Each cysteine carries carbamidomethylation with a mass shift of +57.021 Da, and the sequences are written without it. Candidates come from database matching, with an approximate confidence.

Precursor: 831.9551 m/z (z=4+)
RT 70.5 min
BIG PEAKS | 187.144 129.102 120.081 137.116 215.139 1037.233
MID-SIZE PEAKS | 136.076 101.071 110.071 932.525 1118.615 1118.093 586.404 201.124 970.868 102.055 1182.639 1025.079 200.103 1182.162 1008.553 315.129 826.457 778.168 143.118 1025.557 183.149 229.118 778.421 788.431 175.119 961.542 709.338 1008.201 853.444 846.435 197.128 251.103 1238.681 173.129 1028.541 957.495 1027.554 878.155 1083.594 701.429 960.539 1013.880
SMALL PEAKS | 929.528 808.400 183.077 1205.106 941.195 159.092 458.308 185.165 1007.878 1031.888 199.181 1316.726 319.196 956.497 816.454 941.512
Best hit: TIAQDYGVLKADEGISFRGLFIIDDKGILR at M+1
How sure: moderate
Lower-ranked matches: TIAQ[Deamidated]DYGVLKADEGISFRGLFIIDDKGILR, very low
Deamidation and a 13C precursor both add about 1 Da.
From protein: Peroxiredoxin-1 (PRDX1, Q06830)
Protein's organism: Homo sapiens
Measured neutral mass: 3323.791 Da (M+1 peak)
Identified fragments, assuming the first:
m/z 101.071: imm Q
m/z 102.055: imm E
m/z 120.081: imm F
m/z 136.076: imm Y
m/z 173.129: internal-IS-28
m/z 175.119: y1
m/z 187.144: a2
m/z 197.128: b2-18
m/z 200.103: internal-AQ
m/z 201.124: internal-IS
m/z 215.139: b2
m/z 229.118: internal-ID
m/z 315.129: internal-AQD
m/z 458.308: y4
m/z 586.404: y5
m/z 701.429: y6
m/z 778.168: y28^4+
m/z 778.421: y28^4+ 13C
m/z 788.431: y21^3+
m/z 816.454: y7
m/z 878.155: y24^3+
m/z 929.528: y8
m/z 932.525: y25^3+
m/z 960.539: y17^2+
m/z 970.868: y26^3+
m/z 1025.079: y18^2+
m/z 1037.233: y28^3+
m/z 1118.093: y20^2+
m/z 1182.162: y21^2+
m/z 1238.681: y22^2+
m/z 1316.726: y24^2+

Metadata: Sample origin: Homo sapiens. Experimental condition: strain: MCF-7; material: cell lysate; method: SILAC, Q Exactive; silac pair: MCF-7 vs MCF-7 control. Enzyme: trypsin. Tandem mass spectra were obtained by HCD.